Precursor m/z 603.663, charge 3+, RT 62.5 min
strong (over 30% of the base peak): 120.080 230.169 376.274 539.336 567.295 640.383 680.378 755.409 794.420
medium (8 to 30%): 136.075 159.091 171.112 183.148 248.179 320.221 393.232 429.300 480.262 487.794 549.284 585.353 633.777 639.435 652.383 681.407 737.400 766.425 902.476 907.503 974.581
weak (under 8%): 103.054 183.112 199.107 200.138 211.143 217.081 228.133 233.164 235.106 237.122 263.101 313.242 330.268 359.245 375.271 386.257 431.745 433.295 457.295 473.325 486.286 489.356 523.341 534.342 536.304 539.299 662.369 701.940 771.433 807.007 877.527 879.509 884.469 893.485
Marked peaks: 376.274 y1 +K(tmt), 539.336 y2 +Y, 640.383 y3 +T, 755.409 y4 +D, 902.476 y5 +F, 393.232 b1 +(tmt)-Y, 480.262 b2 +S, 567.295 b3 +S, 680.378 b4 +L, 794.420 b5 +N, 907.503 b6 +L, 359.245 y1-NH3, 737.400 y4-H2O, 884.469 y5-H2O, 549.284 b3-H2O, 662.369 b4-H2O, 539.299 a3, 652.383 a4, 766.425 a5, 879.509 a6, 200.138 internal-LN-CO, 217.081 internal-DT, 228.133 internal-LN, 235.106 internal-FD-CO, 263.101 internal-FD, 120.080 immonium F, 136.075 immonium Y, 230.169 cleaved tag
Assignment: (tmt)-YSSLNLFDTYK(tmt)
Probability correct: 99%
Modified residues: a TMT 6/10/11-plex tag on the N-terminus and a TMT 6/10/11-plex tag on K11
Formula: C79[13C]8H131N15[15N]2O24
Intensity explained: 72%
Backbone bonds with an ion: 10 of 10
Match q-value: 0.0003
Protein match: Protein PRRC2A (Prrc2a, Q7TSC1)
Organism: Mus musculus
Order not fixed by the main ion series: none

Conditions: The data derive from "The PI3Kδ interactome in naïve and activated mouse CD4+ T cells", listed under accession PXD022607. The biological material was derived from Mus musculus. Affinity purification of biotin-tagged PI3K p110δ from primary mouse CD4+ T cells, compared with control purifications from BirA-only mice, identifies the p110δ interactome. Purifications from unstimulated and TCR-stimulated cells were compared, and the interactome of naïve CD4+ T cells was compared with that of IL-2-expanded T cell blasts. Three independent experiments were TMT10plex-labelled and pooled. Sample details: material: CD4+ T cell blasts; extract: streptavidin affinity purification; mixed: p110δ-AviTag vs control pull-down, unstimulated vs TCR-stimulated. The proteins underwent trypsin digestion. Acquisition: HCD on Q Exactive Plus.